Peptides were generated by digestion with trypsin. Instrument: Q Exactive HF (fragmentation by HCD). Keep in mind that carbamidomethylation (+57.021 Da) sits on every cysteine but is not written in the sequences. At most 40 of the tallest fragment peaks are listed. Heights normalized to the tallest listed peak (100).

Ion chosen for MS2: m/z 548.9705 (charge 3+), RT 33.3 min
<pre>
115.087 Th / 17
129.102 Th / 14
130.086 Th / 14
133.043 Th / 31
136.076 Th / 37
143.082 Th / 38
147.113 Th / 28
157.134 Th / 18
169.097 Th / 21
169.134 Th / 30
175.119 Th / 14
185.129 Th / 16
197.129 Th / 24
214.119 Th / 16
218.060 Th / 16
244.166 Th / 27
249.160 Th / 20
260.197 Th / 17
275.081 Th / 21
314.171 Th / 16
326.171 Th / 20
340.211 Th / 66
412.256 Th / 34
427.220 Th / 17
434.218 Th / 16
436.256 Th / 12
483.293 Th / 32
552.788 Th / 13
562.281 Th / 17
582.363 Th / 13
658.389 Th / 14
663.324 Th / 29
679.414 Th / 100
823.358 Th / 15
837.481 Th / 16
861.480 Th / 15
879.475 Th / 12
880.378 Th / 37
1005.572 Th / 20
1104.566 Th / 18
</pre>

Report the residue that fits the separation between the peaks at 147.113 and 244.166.
Gap 97.053: proline (P), residue mass 97.053.

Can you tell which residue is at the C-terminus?
The residue is lysine (K).

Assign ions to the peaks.
147.11  y1 +K
244.17  y2 +P
412.26  y4 +PA
483.29  y5 +A
582.36  y6 +V
679.41  y7 +P
340.21  y7++
837.48  y9 +SA
1005.57  y11 +PA
143.08  b2 +AA
214.12  b3 +A
129.10  y1-H2O
130.09  y1-NH3
115.09  a2
169.10  int(AP)
169.13  int(PV-CO)
197.13  int(PV)
326.17  int(PVE)
427.22  int(PVET)
436.26  int(PVAPA)

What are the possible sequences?
AAAPVETPASAPVAPAPK
Conf.: 0.99